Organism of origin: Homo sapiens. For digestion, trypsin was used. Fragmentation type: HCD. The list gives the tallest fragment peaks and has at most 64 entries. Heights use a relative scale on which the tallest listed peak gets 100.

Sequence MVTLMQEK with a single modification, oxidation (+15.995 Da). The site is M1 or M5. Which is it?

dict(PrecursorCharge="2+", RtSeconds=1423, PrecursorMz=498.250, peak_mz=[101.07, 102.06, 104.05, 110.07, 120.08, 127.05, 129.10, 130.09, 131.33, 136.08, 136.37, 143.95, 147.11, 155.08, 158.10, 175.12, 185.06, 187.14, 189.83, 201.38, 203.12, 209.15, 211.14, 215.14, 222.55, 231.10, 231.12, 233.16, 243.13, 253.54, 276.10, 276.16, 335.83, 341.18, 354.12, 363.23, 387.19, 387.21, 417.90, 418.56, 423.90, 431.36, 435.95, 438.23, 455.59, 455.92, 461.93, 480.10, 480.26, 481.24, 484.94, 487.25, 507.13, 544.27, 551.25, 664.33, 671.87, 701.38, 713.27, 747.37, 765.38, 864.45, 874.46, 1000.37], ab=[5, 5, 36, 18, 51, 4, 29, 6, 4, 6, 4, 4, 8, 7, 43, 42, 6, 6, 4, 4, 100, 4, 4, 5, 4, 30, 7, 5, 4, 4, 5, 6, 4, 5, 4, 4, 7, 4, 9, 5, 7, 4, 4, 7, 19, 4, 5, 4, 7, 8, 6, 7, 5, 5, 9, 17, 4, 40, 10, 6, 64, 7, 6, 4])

Position of the modification: M5. Written out: MVTLM(ox)QEK. M5 accounts for y4 at 551.25, y5 at 664.33 and y6 at 765.38, which M1 cannot do.

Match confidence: very strong
Peak annotations: y1 (147.11); y2 (276.16); y4 (551.25); y5 (664.33); y6 (765.38); y7 (864.45); b2 (231.12); y1-18 (129.10); y1-17 (130.09); y3-17 (387.19); y4-64 (487.25); y6-64 (701.38); y6-18 (747.37); a2 (203.12); immonium Q (101.07); immonium E (102.06); immonium M (104.05)